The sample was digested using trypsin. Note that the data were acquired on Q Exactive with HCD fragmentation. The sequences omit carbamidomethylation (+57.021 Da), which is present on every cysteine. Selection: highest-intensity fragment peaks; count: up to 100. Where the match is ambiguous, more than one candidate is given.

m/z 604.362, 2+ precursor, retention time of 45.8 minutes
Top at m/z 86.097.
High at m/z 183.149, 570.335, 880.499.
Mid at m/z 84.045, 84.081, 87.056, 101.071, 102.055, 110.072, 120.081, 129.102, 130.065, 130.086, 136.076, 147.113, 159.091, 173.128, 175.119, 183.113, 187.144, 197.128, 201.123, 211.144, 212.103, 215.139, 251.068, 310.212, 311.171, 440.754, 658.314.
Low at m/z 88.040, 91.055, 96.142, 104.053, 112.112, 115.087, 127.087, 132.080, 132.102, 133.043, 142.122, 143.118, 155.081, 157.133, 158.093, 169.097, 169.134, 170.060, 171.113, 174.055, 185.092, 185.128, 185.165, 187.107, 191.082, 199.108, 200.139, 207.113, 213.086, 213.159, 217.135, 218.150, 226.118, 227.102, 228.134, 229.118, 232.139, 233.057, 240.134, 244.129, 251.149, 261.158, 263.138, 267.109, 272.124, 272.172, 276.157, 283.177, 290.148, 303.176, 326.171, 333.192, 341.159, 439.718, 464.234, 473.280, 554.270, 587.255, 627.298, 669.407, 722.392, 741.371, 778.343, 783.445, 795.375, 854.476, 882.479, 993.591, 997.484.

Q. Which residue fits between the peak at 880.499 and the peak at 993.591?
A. The gap comes to 113.092. The residue that fits is leucine or isoleucine (L/I), residue mass 113.084.

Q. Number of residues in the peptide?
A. A total of 11 residues.

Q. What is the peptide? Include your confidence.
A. ITLPNVPGLQR
Reliability: firm, 99%

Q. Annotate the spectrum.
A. imm L/I 86.097, y8 880.499, y5 570.335, b2-H2O 197.128, b3-H2O 310.212, b2 215.139, y1 175.119, internal-PNV 311.171, a2 187.144, imm Q-NH3 84.045, y8(2+) 440.754, imm Q 101.071, imm N 87.056, y7 783.445, y6 669.407, y9 993.591, y4 473.280, y2 303.176, y1-NH3 158.093

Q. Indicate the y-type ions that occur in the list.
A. y1, y2, y4, y5, y6, y7, y8 and y9.

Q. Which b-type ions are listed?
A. b2.

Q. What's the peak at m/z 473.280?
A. m/z 473.280 = y4; the last 4 residues (GLQR), charge 1+.

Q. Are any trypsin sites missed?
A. Missed sites: 0.